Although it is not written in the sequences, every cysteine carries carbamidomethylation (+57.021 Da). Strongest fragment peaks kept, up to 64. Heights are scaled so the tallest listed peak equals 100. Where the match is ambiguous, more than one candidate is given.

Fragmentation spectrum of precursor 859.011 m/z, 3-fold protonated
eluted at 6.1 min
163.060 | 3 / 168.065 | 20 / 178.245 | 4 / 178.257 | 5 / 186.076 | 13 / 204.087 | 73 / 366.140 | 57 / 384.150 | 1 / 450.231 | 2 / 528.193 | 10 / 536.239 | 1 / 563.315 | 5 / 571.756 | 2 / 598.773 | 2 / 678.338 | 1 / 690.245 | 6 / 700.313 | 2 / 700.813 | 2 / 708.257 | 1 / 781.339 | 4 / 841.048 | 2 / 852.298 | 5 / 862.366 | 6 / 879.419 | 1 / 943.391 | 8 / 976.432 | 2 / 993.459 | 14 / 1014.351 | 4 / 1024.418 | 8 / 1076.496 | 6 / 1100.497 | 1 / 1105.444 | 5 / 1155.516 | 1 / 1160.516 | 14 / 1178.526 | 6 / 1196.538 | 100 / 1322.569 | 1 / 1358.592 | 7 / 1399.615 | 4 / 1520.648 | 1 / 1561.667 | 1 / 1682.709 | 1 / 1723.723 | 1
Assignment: N(+1581.56)NSDISSTR (confidence 90%)
Modified residues: an N-glycan of composition HexNAc3Hex6 on N1
Formula: C97H163N17O63
Bond coverage: 4 of 8
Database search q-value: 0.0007
Precursor neutral mass: 2574.011 Da
Order not fixed by the main ion series: N2-S3, S6-R9
Identified fragments:
163.060 | 3 "n/a" / 168.065 | 20 "HexNAc-2H2O" / 178.245 | 4 "n/a" / 178.257 | 5 "n/a" / 186.076 | 13 "HexNAc-H2O" / 204.087 | 73 "HexNAc" / 366.140 | 57 "HexHexNAc" / 384.150 | 1 "n/a" / 450.231 | 2 "y4" / 528.193 | 10 "Hex2HexNAc" / 536.239 | 1 "n/a" / 563.315 | 5 "y5" / 571.756 | 2 "n/a" / 598.773 | 2 "Y1++" / 678.338 | 1 "y6" / 690.245 | 6 "n/a" / 700.313 | 2 "Y2++" / 700.813 | 2 "Y2++ 13C" / 708.257 | 1 "n/a" / 781.339 | 4 "Y3++" / 841.048 | 2 "n/a" / 852.298 | 5 "n/a" / 862.366 | 6 "Y4++" / 879.419 | 1 "y8" / 943.391 | 8 "Y5++" / 976.432 | 2 "n/a" / 993.459 | 14 "Y0" / 1014.351 | 4 "n/a" / 1024.418 | 8 "n/a" / 1076.496 | 6 "n/a" / 1100.497 | 1 "n/a" / 1105.444 | 5 "n/a" / 1155.516 | 1 "n/a" / 1160.516 | 14 "n/a" / 1178.526 | 6 "n/a" / 1196.538 | 100 "Y1" / 1322.569 | 1 "n/a" / 1358.592 | 7 "n/a" / 1399.615 | 4 "Y2" / 1520.648 | 1 "n/a" / 1561.667 | 1 "Y3" / 1682.709 | 1 "n/a" / 1723.723 | 1 "Y4"

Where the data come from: organism=Homo sapiens. Sample conditions: material: blood plasma IgG; clinical group: healthy control. Proteins were cut into peptides with trypsin. The instrument was Orbitrap Fusion Lumos, and the fragmentation method was HCD.